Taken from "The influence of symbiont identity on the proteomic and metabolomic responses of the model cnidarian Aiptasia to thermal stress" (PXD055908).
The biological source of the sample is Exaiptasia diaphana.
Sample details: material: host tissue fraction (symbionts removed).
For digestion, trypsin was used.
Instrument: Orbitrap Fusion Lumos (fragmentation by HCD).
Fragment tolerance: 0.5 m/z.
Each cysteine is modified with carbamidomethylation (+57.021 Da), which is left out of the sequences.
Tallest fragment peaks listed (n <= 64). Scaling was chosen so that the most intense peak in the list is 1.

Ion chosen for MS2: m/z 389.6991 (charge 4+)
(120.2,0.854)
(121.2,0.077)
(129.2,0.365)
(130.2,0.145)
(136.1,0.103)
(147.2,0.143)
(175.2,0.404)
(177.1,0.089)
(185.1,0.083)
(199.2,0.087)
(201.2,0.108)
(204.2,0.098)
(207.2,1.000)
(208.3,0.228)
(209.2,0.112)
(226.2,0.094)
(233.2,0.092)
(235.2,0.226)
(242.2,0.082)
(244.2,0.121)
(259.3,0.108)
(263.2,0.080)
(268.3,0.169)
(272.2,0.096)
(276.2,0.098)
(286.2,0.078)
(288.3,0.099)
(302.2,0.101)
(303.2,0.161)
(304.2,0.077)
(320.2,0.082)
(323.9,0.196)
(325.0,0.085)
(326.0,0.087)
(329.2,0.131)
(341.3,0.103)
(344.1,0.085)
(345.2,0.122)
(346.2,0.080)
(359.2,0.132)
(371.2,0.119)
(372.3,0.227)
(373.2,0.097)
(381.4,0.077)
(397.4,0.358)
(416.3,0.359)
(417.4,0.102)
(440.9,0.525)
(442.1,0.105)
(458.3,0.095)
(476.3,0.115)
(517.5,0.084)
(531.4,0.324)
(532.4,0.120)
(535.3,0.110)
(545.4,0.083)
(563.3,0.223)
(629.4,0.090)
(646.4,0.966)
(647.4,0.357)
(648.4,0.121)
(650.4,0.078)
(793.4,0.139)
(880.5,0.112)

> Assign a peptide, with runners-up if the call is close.
DKDGFISFDDLKR (confident, 99%)

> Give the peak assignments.
ion	m/z
y1	175.2
y2	303.2
y3	416.3
y4	531.4
y5	646.4
y5(2+)	323.9
y6	793.4
y6(2+)	397.4
y7	880.5
y7(2+)	440.9
b2	244.2
b3	359.2
b5	563.3
y2-NH3	286.2
y5-NH3	629.4
b2-H2O	226.2
a5	535.3
immonium F	120.2
y3 M+1	417.4
y4 M+1	532.4
y5 M+1	647.4

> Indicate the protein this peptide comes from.
EF-hand domain-containing protein (A0A913Y9Z7), residues 126 to 138 (not unique: other genes encoding it, 1).

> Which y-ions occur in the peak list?
y1, y2, y3, y4, y5, y6 and y7.